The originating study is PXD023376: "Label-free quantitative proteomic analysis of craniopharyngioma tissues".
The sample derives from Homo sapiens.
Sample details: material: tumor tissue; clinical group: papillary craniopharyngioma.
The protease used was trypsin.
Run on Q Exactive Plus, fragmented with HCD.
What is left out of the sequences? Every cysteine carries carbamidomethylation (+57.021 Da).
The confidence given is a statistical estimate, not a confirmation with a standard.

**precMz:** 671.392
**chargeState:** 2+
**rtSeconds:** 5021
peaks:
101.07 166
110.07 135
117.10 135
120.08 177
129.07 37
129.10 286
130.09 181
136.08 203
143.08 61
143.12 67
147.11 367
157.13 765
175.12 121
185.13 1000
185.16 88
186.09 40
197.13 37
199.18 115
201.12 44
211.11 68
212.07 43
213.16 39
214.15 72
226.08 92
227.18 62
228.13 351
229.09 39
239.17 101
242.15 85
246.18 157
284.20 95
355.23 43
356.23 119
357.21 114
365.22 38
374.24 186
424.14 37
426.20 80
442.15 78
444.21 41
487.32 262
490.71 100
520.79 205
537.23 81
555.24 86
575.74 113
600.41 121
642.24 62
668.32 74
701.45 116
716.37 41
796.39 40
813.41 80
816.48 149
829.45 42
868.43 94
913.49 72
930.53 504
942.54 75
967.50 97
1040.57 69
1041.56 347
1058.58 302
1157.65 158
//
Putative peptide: ALVQNDTLLQVK
Estimated confidence: 99%
Modifications: none; Elemental formula: C59H104N16O19; Intensity explained: 72%; Cleavages seen: 10 of 11; Species: Homo sapiens; Observed mass: 1340.769 Da; Residues the ladder does not order: A1-L2
Labelled peaks: [(147.11, "y1"), (246.18, "y2"), (374.24, "y3"), (487.32, "y4"), (600.41, "y5"), (701.45, "y6"), (816.48, "y7"), (930.53, "y8"), (1058.58, "y9"), (1157.65, "y10"), (185.13, "b2"), (284.20, "b3"), (129.10, "y1-H2O"), (130.09, "y1-NH3"), (356.23, "y3-H2O"), (357.21, "y3-NH3"), (913.49, "y8-NH3"), (1040.57, "y9-H2O"), (1041.56, "y9-NH3"), (520.79, "y9-H2O++"), (157.13, "a2"), (185.16, "int LV-CO"), (199.18, "int LL-CO"), (213.16, "int LV"), (214.15, "int LQ-CO"), (227.18, "int LL"), (228.13, "int VQ"), (242.15, "int LQ"), (355.23, "int LLQ"), (444.21, "int NDTL"), (101.07, "immonium Q")]